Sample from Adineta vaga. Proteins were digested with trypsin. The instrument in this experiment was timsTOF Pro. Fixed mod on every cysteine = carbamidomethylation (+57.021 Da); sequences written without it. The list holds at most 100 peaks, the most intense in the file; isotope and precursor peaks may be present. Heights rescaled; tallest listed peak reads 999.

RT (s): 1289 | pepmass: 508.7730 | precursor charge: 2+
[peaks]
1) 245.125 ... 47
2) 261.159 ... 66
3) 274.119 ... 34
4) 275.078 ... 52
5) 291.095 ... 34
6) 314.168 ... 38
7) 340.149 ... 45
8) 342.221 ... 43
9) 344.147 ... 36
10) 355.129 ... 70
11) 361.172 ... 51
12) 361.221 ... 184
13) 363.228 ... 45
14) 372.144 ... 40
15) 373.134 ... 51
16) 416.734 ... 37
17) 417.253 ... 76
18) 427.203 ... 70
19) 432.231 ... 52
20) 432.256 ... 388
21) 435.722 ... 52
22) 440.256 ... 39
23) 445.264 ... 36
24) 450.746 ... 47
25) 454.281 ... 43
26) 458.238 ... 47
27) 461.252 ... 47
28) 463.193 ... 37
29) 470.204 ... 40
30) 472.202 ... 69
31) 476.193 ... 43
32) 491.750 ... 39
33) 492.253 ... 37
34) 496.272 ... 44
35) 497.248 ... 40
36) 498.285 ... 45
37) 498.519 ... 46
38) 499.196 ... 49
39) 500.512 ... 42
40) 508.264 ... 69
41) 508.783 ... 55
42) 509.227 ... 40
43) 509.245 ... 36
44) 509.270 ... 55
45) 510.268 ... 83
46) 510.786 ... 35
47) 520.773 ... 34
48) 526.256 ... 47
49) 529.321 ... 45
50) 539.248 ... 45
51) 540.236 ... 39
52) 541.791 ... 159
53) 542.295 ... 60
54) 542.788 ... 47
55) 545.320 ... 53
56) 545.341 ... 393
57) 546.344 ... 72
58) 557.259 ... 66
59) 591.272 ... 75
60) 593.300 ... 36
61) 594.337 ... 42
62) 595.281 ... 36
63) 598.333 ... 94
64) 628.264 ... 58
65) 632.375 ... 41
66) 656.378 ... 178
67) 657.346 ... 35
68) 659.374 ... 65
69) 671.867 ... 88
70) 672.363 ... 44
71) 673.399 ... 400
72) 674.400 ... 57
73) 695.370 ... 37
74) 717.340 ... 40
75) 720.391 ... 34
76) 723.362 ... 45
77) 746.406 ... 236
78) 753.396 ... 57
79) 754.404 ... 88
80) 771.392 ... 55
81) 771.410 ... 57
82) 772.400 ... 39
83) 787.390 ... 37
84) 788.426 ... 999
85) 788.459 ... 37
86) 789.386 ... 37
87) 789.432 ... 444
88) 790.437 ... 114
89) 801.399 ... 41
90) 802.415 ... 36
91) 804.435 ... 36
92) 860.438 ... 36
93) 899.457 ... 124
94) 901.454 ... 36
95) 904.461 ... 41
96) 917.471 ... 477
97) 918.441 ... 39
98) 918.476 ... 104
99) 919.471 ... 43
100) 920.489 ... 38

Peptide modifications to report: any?
No modification to report.

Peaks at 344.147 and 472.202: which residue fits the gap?
The peaks are 128.055 apart, matching glutamine (Q) with residue mass 128.059.

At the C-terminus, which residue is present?
Arginine (R).

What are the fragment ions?
245.125: y2-NH3
344.147: b3
361.221: y3
373.134: EDQ internal
432.256: y4
472.202: b4
545.341: y5
546.344: y5 isotope
656.378: y6-NH3
673.399: y6
674.400: y6 isotope
771.392: y7-NH3
772.400: y7-NH3 isotope
788.426: y7
789.432: y7 isotope
790.437: y7 2nd isotope
899.457: y8-H2O
917.471: y8
918.476: y8 isotope
919.471: y8 2nd isotope

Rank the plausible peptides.
1. VEDQLAVSR	confident

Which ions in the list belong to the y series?
y3, y4, y5, y6, y7 and y8.

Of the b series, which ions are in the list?
b3 and b4.

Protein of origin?
PPM-type phosphatase domain-containing protein (EDS130_LOCUS35001, A0A815REA5, Adineta ricciae), residues 196 to 204; number of other genes with the same peptide: 3.